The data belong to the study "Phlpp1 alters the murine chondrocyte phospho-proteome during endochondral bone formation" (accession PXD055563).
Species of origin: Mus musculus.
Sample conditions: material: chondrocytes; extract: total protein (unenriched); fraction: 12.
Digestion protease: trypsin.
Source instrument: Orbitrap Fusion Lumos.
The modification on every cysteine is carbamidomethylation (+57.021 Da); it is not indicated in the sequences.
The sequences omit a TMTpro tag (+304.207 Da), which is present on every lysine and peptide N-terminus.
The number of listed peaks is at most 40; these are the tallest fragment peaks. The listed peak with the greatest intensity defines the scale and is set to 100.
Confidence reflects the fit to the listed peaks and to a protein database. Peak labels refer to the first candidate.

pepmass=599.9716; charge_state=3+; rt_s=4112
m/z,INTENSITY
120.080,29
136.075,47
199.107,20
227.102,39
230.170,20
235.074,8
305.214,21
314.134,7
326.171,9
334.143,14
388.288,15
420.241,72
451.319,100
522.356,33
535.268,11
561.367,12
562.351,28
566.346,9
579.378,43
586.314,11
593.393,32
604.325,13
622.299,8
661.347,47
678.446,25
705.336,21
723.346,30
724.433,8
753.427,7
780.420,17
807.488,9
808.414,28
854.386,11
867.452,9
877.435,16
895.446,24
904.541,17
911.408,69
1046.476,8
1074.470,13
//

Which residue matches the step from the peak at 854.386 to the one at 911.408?
The observed gap, 57.022, agrees with the residue mass of glycine (G), 57.021.

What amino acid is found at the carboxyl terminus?
Lysine, written K.

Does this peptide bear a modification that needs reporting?
Yes. To be listed: deamidation on N2.

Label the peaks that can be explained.
451.319 y1, 522.356 y2, 593.393 y3, 724.433 y4, 420.241 b1, 535.268 b2, 622.299 b3, 723.346 b4, 854.386 b5, 911.408 b6, 1074.470 b7, 705.336 b4-H2O, 1046.476 a7, 136.075 imm Y, 305.214 cleaved tag

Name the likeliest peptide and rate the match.
DN[Deamidated]STMGYMAAK [near certain]

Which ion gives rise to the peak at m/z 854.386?
m/z 854.386 is assigned as b5, that is, the first 5 residues (DNSTM), charge 1+.